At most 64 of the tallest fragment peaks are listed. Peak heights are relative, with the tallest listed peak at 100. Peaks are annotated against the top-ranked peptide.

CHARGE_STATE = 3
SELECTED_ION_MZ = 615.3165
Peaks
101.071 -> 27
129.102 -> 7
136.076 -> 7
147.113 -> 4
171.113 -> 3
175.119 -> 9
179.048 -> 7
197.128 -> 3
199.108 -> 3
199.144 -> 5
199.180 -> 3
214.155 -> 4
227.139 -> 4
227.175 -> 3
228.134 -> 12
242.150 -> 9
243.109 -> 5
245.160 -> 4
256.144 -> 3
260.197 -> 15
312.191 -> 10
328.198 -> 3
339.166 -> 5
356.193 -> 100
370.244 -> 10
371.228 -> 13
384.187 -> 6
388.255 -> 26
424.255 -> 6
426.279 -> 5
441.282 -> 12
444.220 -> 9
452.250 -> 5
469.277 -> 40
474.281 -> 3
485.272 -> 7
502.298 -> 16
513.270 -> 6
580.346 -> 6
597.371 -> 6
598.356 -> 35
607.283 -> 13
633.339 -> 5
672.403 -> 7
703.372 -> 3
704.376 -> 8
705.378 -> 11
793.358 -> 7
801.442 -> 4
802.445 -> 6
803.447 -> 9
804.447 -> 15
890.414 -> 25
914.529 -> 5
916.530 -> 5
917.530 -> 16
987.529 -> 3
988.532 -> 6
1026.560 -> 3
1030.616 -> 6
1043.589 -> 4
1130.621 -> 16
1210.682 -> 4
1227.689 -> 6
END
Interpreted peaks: 890.414 is y7 | 607.283 is y5 | 175.119 is y1 | 444.220 is y4 | 793.358 is y6 | 136.076 is Y immonium | 199.144 is a2 | 227.139 is b2
Leading candidate: [Delta:H(2)C(2)]-TVAKPVASSSPWYGPDR 0.40; alternatively none of these 0.60
Precursor neutral mass: 1842.928 Da

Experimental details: The origin of the sample is Nicotiana benthamiana. Formaldehyde-fixed leaves; FANS then FAPS of CoilinA-GFP particles, ultracentrifugation; or TurboID biotin labelling with streptavidin enrichment. SDS-PAGE in-gel digestion, C18 StageTips; nanoLC-MS/MS on Exploris 480 (top20 HCD) or Q Exactive HF (top7). Sample conditions: material: leaf nuclear fractions and isolated Cajal bodies; extract: fluorescence-activated sorted nuclei and particles, crosslink reversed; method: label-free, Orbitrap Exploris 480, top20 HCD; pooled peak list. The proteins were cleaved with trypsin. Fragment m/z values are singly charged equivalents where a charge could be assigned, and as recorded otherwise.